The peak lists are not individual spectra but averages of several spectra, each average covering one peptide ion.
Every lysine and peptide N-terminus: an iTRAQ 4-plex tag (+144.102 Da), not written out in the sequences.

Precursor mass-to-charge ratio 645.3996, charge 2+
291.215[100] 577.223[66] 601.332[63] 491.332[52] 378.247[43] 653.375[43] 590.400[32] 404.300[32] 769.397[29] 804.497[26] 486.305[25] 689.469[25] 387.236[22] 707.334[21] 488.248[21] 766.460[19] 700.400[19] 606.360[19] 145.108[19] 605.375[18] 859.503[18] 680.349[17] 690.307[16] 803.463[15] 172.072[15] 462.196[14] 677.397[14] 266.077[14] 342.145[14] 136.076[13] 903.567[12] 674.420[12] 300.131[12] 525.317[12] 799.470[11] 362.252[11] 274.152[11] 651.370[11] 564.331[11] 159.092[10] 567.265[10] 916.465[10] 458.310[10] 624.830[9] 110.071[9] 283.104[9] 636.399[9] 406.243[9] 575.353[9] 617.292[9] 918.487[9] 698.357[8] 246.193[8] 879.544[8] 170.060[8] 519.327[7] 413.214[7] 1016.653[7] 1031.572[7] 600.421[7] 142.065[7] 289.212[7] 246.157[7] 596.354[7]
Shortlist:
1. ELVDVVLSK - 99%
Mods: only the fixed ones
Matched peaks: 291.215 -> y1 +K, 378.247 -> y2 +S, 491.332 -> y3 +L, 590.400 -> y4 +V, 689.469 -> y5 +V, 804.497 -> y6 +D, 903.567 -> y7 +V, 1016.653 -> y8 +L, 274.152 -> b1 +E, 387.236 -> b2 +L, 486.305 -> b3 +V, 601.332 -> b4 +D, 700.400 -> b5 +V, 799.470 -> b6 +V, 246.157 -> a1, 458.310 -> a3, 636.399 -> p-H2O++, 145.108 -> intact tag

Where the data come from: The biological material was derived from Plasmodium falciparum. Tandem mass spectra were obtained by HCD.